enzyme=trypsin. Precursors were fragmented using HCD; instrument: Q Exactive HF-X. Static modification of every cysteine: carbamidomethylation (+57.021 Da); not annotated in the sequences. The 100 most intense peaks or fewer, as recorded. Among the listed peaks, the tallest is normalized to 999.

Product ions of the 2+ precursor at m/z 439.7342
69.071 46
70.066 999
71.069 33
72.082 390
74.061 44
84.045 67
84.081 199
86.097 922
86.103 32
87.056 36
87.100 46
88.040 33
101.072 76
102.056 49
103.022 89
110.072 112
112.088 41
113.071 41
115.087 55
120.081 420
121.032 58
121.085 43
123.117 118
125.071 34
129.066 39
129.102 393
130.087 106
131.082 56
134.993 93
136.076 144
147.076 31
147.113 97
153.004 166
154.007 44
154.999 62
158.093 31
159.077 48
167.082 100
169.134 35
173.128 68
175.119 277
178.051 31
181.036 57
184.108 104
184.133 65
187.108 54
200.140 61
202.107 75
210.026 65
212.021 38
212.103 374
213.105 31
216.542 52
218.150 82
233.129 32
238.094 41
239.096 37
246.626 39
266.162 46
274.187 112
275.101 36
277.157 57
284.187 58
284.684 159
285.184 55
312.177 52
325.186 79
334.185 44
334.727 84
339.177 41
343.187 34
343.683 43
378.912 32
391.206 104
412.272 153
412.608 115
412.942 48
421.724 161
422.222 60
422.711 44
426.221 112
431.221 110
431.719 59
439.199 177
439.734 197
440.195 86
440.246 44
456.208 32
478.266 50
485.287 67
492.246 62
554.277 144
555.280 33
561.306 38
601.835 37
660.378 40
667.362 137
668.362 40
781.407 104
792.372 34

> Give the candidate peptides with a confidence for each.
  PNLQNHR, probability 99%

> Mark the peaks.
P immonium 70.066 | P immonium iso1 71.069 | Q-NH3 immonium 84.045 | L/I immonium 86.097 | N immonium 87.056 | L/I immonium iso1 87.100 | Q immonium 101.072 | H immonium 110.072 | R-NH3 immonium 112.088 | y1-NH3 158.093 | y1 175.119 | a2 184.108 | b2 212.103 | b2 iso1 213.105 | y2 312.177 | b3 325.186 | y5 2+ 334.185 | y6 2+ 391.206 | y3 426.221 | parent-NH3 2+ 431.221 | parent-NH3 2+ iso1 431.719 | parent 2+ 439.734 | y4 554.277 | y4 iso1 555.280 | y5 667.362 | y5 iso1 668.362 | y6 781.407

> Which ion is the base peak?
For m/z 70.066, the assignment is P immonium: the immonium ion of proline.

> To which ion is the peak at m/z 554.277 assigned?
m/z 554.277 is y4: the last 4 residues (QNHR), charge 1+.